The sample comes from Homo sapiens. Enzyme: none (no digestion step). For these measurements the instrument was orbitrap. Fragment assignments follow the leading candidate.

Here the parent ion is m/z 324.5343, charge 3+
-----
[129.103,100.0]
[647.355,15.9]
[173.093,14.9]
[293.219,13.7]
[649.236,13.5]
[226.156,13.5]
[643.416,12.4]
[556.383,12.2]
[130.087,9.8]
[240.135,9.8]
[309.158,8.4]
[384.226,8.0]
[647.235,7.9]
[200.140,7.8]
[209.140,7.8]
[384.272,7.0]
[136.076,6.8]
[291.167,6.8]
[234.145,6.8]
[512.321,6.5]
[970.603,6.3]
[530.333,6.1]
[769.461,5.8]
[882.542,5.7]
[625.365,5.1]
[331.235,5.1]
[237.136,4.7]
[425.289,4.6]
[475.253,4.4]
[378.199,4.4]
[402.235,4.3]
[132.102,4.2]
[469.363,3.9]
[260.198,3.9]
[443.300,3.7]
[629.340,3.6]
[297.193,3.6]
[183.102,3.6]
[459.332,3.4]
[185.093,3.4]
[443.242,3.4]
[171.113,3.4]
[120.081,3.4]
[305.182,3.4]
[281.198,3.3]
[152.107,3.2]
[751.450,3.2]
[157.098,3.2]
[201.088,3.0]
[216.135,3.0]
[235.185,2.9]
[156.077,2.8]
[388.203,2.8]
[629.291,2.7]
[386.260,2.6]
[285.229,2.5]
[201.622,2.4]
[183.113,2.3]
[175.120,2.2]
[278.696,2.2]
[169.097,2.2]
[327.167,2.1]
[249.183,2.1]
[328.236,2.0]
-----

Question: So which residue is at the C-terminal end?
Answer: It is leucine or isoleucine (L/I).

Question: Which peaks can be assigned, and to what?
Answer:
a2+	173.093
y6+	643.416
y5+	556.383
y8-H2O+	882.542
y3+	331.235
y1+	132.102
y2+	260.198
y4+	459.332
b2+	201.088
y7++	386.260
y5++	278.696

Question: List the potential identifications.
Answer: AEKSPKAKI
ID confidence: 0.99
Lower-ranked matches: none found